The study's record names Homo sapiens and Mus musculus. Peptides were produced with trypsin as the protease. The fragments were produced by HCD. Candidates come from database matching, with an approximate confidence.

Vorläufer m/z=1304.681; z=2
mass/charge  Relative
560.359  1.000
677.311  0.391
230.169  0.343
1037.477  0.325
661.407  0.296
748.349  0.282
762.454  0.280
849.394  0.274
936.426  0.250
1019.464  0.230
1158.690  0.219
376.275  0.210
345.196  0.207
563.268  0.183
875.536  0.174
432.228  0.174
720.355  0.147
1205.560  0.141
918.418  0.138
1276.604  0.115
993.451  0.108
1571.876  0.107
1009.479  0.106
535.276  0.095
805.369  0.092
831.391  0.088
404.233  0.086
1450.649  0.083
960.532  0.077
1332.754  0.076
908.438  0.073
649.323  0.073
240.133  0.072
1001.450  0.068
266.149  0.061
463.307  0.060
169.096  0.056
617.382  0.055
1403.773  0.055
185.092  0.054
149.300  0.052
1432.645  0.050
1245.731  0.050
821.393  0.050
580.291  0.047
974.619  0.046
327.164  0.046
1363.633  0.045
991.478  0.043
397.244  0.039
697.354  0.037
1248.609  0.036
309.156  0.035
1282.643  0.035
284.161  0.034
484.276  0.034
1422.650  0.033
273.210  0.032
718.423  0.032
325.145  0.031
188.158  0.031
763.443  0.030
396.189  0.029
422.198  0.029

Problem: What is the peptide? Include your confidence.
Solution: (+229.16)-DSMNATSTPAASSPSVLTTPSK(+229.16)
Est. probability: 0.99

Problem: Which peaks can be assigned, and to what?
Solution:
169.096,internal-PA
185.092,internal-SP
230.169,cleaved tag
240.133,internal-PAA
266.149,internal-PSV-H2O
284.161,internal-PSV
327.164,internal-PAAS
345.196,b1
376.275,y1
397.244,internal-PSVL
404.233,a2
432.228,b2
463.307,y2
535.276,a3
560.359,y3
563.268,b3
661.407,y4
677.311,b4
720.355,a5
748.349,b5
762.454,y5
831.391,b6-H2O
849.394,b6
875.536,y6
908.438,a7
918.418,b7-H2O
936.426,b7
1009.479,a8
1019.464,b8-H2O
1037.477,b8
1158.690,y9
1205.560,b10
1245.731,y10
1248.609,a11
1276.604,b11
1332.754,y11
1363.633,b12
1432.645,b13-H2O
1571.876,y14